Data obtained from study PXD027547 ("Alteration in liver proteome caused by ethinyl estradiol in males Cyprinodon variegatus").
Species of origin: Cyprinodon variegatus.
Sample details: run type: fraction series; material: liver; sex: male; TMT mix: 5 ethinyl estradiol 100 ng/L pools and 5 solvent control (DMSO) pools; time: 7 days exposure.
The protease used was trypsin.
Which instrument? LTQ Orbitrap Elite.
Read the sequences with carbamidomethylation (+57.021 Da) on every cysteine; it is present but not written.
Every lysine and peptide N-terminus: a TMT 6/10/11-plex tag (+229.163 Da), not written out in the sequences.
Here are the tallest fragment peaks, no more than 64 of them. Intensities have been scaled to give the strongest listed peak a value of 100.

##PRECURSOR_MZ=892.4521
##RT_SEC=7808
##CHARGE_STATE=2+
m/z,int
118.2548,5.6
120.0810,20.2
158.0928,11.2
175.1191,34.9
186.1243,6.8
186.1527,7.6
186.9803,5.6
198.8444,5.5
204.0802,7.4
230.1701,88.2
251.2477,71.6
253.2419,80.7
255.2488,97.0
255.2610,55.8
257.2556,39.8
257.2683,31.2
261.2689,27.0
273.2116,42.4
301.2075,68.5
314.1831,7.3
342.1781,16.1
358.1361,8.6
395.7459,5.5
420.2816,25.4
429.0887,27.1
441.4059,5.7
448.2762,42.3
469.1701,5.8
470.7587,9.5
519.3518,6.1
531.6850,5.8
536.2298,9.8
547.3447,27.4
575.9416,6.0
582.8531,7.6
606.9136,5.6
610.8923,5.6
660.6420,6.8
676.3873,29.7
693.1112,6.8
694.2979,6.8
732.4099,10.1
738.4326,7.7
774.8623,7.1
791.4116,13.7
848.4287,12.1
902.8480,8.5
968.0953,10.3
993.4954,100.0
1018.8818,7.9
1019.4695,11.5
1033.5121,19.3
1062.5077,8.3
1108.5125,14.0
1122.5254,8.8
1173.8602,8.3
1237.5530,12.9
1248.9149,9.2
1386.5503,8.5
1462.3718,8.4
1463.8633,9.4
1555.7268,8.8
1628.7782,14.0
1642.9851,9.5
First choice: AFVEN[Deamidated]GANVVFCAR (0.99)
PTMs: deamidation on N5
Monoisotopic mass: 1782.8926 Da
Precursor mass error: -1.7 ppm
Matched intensity: 46%
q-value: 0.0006
What each peak is: imm F 120.0810 | y1-NH3+ 158.0928 | y1+ 175.1191 | tag ion 230.1701 | a1+ 273.2116 | b1+ 301.2075 | int GANV 342.1781 | int N[Deamidated]GAN 358.1361 | a2+ 420.2816 | b2+ 448.2762 | a3+ 519.3518 | y4-NH3+ 536.2298 | b3+ 547.3447 | b4+ 676.3873 | b5+ 791.4116 | b6+ 848.4287 | y9+ 993.4954 | b8+ 1033.5121 | y10+ 1108.5125 | y11+ 1237.5530